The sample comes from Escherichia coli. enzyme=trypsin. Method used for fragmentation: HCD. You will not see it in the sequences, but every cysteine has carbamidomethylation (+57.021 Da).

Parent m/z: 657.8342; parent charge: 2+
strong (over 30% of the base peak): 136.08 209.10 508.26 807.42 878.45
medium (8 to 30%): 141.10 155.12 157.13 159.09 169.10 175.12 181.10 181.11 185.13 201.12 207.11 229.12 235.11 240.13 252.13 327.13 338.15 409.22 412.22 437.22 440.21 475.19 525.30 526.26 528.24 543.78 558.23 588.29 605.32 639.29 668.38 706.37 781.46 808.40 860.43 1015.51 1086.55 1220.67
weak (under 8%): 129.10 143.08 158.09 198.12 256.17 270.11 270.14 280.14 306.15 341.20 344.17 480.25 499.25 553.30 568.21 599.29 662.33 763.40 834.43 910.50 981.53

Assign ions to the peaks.
158.09 y1-17, 159.09 imm. W, 175.12 y1, 181.11 int(AH-28), 201.12 a2, 209.10 int(AH), 229.12 b2, 280.14 int(AHA), 338.15 int(EAH), 344.17 y2-17, 437.22 b4, 499.25 y8-18^2, 508.26 b5, 543.78 y9^2, 588.29 y4-17, 599.29 y10-18^2, 605.32 y4, 706.37 y5, 807.42 b8, 860.43 y7-18, 878.45 y7, 1015.51 y8, 1086.55 y9

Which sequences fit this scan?
VEAHATTPFWR - confident

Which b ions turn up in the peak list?
b2, b4, b5 and b8.